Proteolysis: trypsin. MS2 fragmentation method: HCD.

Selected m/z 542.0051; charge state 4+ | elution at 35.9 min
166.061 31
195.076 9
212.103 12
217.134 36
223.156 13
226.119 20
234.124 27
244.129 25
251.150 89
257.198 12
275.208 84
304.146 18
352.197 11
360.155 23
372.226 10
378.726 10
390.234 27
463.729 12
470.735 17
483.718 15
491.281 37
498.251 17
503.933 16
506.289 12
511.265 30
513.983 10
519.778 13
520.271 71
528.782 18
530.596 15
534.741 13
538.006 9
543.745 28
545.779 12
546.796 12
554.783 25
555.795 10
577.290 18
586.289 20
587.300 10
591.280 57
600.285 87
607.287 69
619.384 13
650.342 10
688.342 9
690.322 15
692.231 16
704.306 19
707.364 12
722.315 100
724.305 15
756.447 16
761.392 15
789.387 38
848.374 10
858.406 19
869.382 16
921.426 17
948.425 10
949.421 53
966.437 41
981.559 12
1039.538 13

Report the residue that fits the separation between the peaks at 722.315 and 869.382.
A gap of 147.067 fits phenylalanine (F), residue mass 147.068.

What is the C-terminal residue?
Residue: lysine (K).

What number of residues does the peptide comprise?
18 residues in total.

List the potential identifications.
#1 IHTGDRPYVC(cam)PFDGC(cam)N(deam)KK: near certain

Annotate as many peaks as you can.
223.16 a2, 244.13 internal N(deam)K, 251.15 b2, 257.20 y2-H2O, 275.21 y2, 304.15 y5 2+, 352.20 b3, 360.16 internal PFD, 372.23 y3-H2O, 390.23 y3, 470.74 b8 2+, 483.72 y8 2+, 511.27 b9-H2O 2+, 520.27 b9 2+, 591.28 b10-H2O 2+, 600.29 b10 2+, 607.29 y5, 692.23 internal PFDGC(cam)N(deam), 704.31 y6-H2O, 722.32 y6, 869.38 y7, 948.43 y8-H2O, 966.44 y8, 1039.54 b9

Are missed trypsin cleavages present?
Yes, 1: after K17.